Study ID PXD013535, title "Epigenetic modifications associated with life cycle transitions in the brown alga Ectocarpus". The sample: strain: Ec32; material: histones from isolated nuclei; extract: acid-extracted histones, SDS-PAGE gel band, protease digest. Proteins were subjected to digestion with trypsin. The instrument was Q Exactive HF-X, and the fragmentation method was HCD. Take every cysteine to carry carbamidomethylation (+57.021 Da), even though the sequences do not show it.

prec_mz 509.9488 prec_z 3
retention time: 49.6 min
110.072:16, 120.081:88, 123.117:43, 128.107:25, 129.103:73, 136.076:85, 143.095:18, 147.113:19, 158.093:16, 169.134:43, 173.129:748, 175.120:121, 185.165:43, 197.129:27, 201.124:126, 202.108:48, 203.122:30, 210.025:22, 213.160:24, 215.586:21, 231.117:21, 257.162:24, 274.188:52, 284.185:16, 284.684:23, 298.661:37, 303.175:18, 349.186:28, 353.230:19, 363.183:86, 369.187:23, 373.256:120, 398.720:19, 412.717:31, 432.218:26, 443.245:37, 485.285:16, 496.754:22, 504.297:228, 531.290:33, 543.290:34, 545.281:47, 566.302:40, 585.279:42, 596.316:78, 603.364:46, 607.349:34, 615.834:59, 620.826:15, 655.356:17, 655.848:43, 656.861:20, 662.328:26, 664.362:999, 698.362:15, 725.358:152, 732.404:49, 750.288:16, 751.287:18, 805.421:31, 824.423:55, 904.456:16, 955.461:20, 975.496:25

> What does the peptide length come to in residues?
Length: 14 residues.

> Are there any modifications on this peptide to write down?
No, none.

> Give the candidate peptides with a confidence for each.
SLPVRAGDEVMVVR - 0.99

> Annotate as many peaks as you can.
y1 175.12, y2 274.19, y3 373.26, y4 504.30, y5 603.36, y6 732.40, y8 904.46, y9 975.50, y10++ 566.30, y11++ 615.83, y12++ 664.36, y12+++ 443.25, b2 201.12, b8++ 398.72, y1-NH3 158.09, y2-NH3 257.16, y12-H2O++ 655.36, y12-NH3++ 655.85, a2 173.13, int PV-CO 169.13, int PV 197.13, int VM-CO 203.12, int VM 231.12, int PVR 353.23, int PVRAGD 596.32